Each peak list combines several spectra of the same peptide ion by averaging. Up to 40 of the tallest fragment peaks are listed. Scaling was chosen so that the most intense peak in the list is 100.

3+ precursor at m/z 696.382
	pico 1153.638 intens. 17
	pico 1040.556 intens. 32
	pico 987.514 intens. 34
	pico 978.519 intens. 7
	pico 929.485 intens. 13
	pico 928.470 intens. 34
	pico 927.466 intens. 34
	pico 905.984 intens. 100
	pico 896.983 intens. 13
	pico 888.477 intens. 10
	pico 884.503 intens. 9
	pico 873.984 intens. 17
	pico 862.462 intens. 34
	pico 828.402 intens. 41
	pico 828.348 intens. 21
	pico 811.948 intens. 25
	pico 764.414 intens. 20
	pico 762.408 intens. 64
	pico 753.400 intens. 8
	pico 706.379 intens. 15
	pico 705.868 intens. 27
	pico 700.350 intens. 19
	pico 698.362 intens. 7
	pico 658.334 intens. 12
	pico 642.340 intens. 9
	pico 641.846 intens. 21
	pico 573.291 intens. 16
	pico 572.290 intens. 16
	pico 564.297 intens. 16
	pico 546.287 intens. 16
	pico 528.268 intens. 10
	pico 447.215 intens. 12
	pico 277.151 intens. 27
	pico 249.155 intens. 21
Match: IYSTVLQELLVQQHLM(ox)R (confidence 0.99)
Mods: oxidation on M16; Chemical formula: C93H155N25O27S; Intensity explained: 89%; Order not fixed by the main ion series: H14-R17
What each peak is: 249.155 (a_2); 277.151 (b_2); 447.215 (b_4-18); 546.287 (b_5-18); 564.297 (b_5); 572.290 (y_4); 641.846 (y_10^2); 642.340 (y_10^2+i); 700.350 (y_5); 705.868 (y_11^2); 706.379 (y_11^2+i); 753.400 (y_12-18^2); 762.408 (y_12^2); 764.414 (y_6-64); 811.948 (y_13^2); 828.402 (y_6); 862.462 (y_14^2); 873.984 (y_15-64^2); 896.983 (y_15-18^2); 905.984 (y_15^2); 927.466 (y_7); 928.470 (y_7+i); 929.485 (y_7+2i); 978.519 (y_16-18^2); 987.514 (y_16^2); 1040.556 (y_8); 1153.638 (y_9)

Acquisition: Species: Zea mays. Fragmentation type: CID.